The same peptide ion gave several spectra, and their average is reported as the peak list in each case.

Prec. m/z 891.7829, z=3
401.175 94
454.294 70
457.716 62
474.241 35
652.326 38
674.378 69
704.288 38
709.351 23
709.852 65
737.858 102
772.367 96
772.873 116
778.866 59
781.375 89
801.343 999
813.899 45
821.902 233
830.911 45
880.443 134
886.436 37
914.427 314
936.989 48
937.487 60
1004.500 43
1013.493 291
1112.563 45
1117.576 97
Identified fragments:
- y7++, 401.175
- b5+, 454.294
- y8++, 457.716
- y4+, 474.241
- b7+, 674.378
- y6+, 704.288
- y14++, 778.866
- y7+, 801.343
- y8+, 914.427
- b10+, 1004.500
- y9+, 1013.493
- y10+, 1112.563
- b11+, 1117.576
Ranking:
* LGGLIGYDNTLWNGSVVLPDDAPMR, 90%
Modified residues: none
Formula: C119H185N31O37S
Calculated monoisotopic mass: 2672.3268 Da
Share of listed intensity explained: 66%
Backbone bonds with an ion: 10 of 24
Source protein: Caffeoyl-CoA O-methyltransferase 1 (CCOAOMT1, Q9XGD6)
Position in protein: 193-217
Organism: Zea mays
Stretches of unproven order: L1-I5, G6-Y7, D8-T10, W12-S15, A22-R25

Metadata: This one is from Zea mays. Fragmented by CID.